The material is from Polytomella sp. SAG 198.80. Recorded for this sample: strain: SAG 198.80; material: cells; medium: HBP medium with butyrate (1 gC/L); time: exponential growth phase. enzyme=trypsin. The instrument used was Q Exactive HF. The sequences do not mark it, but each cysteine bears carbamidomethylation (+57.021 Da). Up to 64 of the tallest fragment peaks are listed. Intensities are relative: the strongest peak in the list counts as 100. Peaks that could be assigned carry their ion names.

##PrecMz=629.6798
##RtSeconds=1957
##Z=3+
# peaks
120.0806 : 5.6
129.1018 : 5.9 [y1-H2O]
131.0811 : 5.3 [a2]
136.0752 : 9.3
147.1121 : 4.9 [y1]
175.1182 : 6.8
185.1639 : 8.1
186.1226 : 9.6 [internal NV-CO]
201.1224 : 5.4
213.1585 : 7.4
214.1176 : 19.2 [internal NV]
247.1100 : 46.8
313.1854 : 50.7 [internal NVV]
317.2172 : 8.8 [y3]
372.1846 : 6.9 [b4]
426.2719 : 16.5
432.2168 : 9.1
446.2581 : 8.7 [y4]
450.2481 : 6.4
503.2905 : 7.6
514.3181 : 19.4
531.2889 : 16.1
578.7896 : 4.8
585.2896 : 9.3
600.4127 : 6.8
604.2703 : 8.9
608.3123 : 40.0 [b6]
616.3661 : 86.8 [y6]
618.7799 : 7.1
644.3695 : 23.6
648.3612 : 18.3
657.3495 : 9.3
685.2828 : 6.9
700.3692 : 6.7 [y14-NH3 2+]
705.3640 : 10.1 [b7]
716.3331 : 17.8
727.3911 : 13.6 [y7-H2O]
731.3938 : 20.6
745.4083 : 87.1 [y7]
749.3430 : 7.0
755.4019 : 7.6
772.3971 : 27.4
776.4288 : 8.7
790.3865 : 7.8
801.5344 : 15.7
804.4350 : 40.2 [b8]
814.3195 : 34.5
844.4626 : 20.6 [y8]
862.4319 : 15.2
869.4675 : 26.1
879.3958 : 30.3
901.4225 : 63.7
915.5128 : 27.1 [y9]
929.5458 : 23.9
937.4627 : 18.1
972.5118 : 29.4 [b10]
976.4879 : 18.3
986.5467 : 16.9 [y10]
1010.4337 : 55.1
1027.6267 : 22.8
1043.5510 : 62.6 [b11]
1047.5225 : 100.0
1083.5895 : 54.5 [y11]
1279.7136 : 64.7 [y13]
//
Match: SANVVHPVPAAVEGLEGLK
Probability correct: 99%
PTMs: none
Formula: C84H139N23O26
Monoisotopic mass: 1886.0262 Da
Explained intensity: 47%
Cleavages seen: 12 of 18
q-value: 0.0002
Protein: RCC1-like domain-containing protein (PPAR00522_LOCUS16651, A0A7S0VH72)
Measured neutral mass: 1886.018 Da